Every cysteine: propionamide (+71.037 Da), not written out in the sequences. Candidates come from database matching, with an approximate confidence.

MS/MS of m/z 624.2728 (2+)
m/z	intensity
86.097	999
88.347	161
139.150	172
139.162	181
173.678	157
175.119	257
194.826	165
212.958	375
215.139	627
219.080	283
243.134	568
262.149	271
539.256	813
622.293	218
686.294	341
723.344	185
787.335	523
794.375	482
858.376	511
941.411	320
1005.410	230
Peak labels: 175.119 -> y1, 262.149 -> y2, 539.256 -> y5, 686.294 -> y6, 787.335 -> y7, 858.376 -> y8, 1005.410 -> y9, 243.134 -> b2, 622.293 -> y6-CH4SO, 723.344 -> y7-CH4SO, 794.375 -> y8-CH4SO, 941.411 -> y9-CH4SO, 215.139 -> a2, 219.080 -> M[Oxidation]A internal, 86.097 -> L/I immonium
Peptide: IEM[Oxidation]ATM[Oxidation]GGYSR, almost certain
PTMs: oxidation on M3 and oxidation on M6 | Error: -0.9 ppm | Matched intensity: 85% | Source protein: Low-density lipoprotein receptor-related protein 2 (LRP2, F1N6H1) | Species: Bos taurus | Residues the ladder does not order: I1-E2, G7-Y9

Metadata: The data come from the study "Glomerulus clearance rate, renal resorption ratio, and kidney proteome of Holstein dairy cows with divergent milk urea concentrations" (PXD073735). Species of origin: Bos taurus. Digestion protease: trypsin. MS instrument: Q Exactive HF.